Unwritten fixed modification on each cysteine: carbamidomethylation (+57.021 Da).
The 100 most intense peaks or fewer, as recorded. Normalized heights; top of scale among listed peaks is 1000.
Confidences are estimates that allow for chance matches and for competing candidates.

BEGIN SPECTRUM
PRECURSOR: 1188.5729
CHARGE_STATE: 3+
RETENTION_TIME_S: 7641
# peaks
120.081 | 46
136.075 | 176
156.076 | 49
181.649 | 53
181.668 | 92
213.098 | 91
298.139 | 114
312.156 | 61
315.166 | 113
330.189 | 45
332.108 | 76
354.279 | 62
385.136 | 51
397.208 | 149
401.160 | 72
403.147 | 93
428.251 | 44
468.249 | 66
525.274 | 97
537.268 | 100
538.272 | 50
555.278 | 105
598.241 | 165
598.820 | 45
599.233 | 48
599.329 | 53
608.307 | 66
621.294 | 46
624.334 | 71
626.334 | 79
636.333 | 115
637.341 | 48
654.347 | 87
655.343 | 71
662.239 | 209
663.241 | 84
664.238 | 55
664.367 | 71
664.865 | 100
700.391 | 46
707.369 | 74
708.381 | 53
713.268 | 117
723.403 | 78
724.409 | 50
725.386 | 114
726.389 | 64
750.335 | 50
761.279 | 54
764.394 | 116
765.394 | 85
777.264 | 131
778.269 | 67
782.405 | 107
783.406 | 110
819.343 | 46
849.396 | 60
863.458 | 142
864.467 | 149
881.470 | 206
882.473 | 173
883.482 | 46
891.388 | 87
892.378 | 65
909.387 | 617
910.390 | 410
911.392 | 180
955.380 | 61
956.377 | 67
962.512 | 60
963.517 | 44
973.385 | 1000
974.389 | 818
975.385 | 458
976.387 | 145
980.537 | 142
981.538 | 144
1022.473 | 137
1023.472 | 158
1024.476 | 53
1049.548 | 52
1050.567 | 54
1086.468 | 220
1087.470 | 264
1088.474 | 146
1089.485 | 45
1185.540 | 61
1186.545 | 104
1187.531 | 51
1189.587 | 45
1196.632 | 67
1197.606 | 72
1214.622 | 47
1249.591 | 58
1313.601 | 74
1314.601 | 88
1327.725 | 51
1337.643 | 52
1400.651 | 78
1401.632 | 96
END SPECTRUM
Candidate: VGTPAEVAGVVSFLASEDASYISGAVIPVDGGM(+15.99)GMGH - strong
Modified residues: oxidation on M33; Intensity explained: 78%; Backbone bonds with an ion: 16 of 36; From protein: 3-oxoacyl-[acyl-carrier-protein] reductase MabA (mabA, P9WGT3); Protein positions: 211-247; Precursor neutral mass: 3562.697 Da
Annotated peaks: y10 at 973.385, y10 isotope at 974.389, y10-CH4SO at 909.387, y10 2nd isotope at 975.385, y10-CH4SO isotope at 910.390, y11 isotope at 1087.470, y11 at 1086.468, y7 at 662.239, b10 at 881.470, y10-CH4SO 2nd isotope at 911.392, imm. Y at 136.075, b10 isotope at 882.473, y7-CH4SO at 598.241, y11-CH4SO isotope at 1023.472, b10-H2O isotope at 864.467, internal PAEV at 397.208, y11 2nd isotope at 1088.474, y10 3rd isotope at 976.387, b11 isotope at 981.538, b11 at 980.537, b10-H2O at 863.458, y11-CH4SO at 1022.473, y8 at 777.264, y8-CH4SO at 713.268, b9-H2O at 764.394, b7-H2O at 636.333, b8 at 725.386, internal PAE at 298.139, internal SGAV at 315.166, b9 at 782.405, b6 at 555.278, b6-H2O at 537.268, internal ASED at 403.147, y2 at 213.098, y14 isotope at 1314.601, b7 at 654.347, b9-H2O isotope at 765.394, y7 isotope at 663.241, internal SED at 332.108, b8-H2O at 707.369, y14 at 1313.601, y4 at 401.160, y10-H2O isotope at 956.377, y8 isotope at 778.269, b13-H2O at 1196.632, internal PAEVA at 468.249, b8 isotope at 726.389, y12 at 1185.540, internal PVD at 312.156, y10-H2O at 955.380, y14-CH4SO at 1249.591, y11-CH4SO 2nd isotope at 1024.476, b12-H2O at 1049.548, b14 at 1327.725, b6-H2O isotope at 538.272, y1 at 156.076, b7-H2O isotope at 637.341, imm. F at 120.081, b10 2nd isotope at 883.482, y11 3rd isotope at 1089.485

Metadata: Sample source (organism): Mycobacterium tuberculosis H37Rv. The protease used was trypsin. Tandem mass spectra were obtained on Orbitrap Eclipse.